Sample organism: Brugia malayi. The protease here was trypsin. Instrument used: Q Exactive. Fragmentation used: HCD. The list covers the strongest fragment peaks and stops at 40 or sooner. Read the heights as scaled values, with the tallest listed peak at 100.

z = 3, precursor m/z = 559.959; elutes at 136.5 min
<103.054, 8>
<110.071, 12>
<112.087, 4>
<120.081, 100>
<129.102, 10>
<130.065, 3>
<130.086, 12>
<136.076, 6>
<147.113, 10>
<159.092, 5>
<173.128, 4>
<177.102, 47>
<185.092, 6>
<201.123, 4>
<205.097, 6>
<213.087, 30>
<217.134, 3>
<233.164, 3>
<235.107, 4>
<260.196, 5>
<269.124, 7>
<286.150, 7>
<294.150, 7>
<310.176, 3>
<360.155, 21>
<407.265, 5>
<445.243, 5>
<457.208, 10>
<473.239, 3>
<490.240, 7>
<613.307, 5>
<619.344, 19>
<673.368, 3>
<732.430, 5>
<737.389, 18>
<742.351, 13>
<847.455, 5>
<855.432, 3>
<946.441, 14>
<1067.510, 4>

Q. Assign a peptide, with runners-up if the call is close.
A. GFERPPFDLPDFIK
Conf.: confident, 99%
Alternative assignments: none

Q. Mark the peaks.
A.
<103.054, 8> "n/a"
<110.071, 12> "n/a"
<112.087, 4> "imm. R-NH3"
<120.081, 100> "imm. F"
<129.102, 10> "y1-H2O"
<130.065, 3> "n/a"
<130.086, 12> "y1-NH3"
<136.076, 6> "n/a"
<147.113, 10> "y1"
<159.092, 5> "n/a"
<173.128, 4> "n/a"
<177.102, 47> "a2"
<185.092, 6> "int PD-CO"
<201.123, 4> "n/a"
<205.097, 6> "b2"
<213.087, 30> "int PD"
<217.134, 3> "n/a"
<233.164, 3> "n/a"
<235.107, 4> "n/a"
<260.196, 5> "y2"
<269.124, 7> "n/a"
<286.150, 7> "int ER"
<294.150, 7> "b5²⁺"
<310.176, 3> "y5²⁺"
<360.155, 21> "int PFD"
<407.265, 5> "y3"
<445.243, 5> "n/a"
<457.208, 10> "int PPFD"
<473.239, 3> "int PFDL"
<490.240, 7> "b4"
<613.307, 5> "n/a"
<619.344, 19> "y5"
<673.368, 3> "n/a"
<732.430, 5> "y6"
<737.389, 18> "y12²⁺"
<742.351, 13> "n/a"
<847.455, 5> "y7"
<855.432, 3> "n/a"
<946.441, 14> "b8"
<1067.510, 4> "n/a"

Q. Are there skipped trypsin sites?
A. Missed cleavages: none.

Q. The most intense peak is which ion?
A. The peak at m/z 120.081 is assigned to imm. F, which represents the immonium ion of phenylalanine.